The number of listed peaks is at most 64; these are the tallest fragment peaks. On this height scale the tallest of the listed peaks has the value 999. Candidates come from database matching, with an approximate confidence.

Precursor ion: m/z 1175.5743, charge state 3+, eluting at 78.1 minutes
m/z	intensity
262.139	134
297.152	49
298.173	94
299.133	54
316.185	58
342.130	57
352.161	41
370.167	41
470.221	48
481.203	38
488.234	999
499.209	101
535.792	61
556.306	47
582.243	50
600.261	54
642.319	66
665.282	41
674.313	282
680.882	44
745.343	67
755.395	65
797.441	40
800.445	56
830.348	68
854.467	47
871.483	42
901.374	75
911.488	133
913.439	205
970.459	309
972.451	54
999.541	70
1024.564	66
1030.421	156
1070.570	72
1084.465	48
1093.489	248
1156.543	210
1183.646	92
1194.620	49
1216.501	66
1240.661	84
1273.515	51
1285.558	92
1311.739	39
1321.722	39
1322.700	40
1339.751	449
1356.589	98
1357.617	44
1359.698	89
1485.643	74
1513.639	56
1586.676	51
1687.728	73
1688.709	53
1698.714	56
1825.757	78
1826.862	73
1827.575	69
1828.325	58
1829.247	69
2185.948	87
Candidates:
1) TTLLGGKEAQALGVPGGSAETTEAEWGPAAWPEDK	fairly high
Modified residues: none
Molecular formula: C155H238N40O54
Bond coverage: 20 of 34
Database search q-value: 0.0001
Source protein: Leukocyte receptor cluster member 9 (LENG9, Q96B70)
Position in protein: 272-306
Species: Homo sapiens
Precursor neutral mass: 3523.701 Da
Residues whose order the peaks leave open: T1-L3, L4-E8, P15-E20, P28-A29, P32-E33, D34-K35
Labelled peaks: y4 (488.234) | b14 (1339.751) | y9 (970.459) | y5 (674.313) | y21++ (1093.489) | y10 (1156.543) | y8 (913.439) | y2 (262.139) | PGGSAE internal (499.209) | y12 (1356.589) | b3-H2O (298.173) | b12 (1183.646) | y11 (1285.558) | y21 (2185.948) | b13 (1240.661) | y13 (1485.643) | y15 (1687.728) | b11 (1070.570) | b10 (999.541) | y6 (745.343) | b11++ (535.792) | b3 (316.185) | PED internal (342.130) | b8 (800.445) | PGGS internal (299.133) | y14 (1586.676) | GPAA internal (297.152) | y4-H2O (470.221) | y21-H2O++ (1084.465) | b9-NH3 (854.467) | b9 (871.483) | b14-NH3 (1322.700) | b14-H2O (1321.722)

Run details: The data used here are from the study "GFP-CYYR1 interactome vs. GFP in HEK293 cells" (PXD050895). The biological material was derived from Homo sapiens. Sample details: strain: HEK293; material: cell lysate; extract: GFP-Trap affinity pull-down. Proteolysis was carried out with trypsin. Precursors were fragmented using HCD; instrument: Q Exactive HF-X.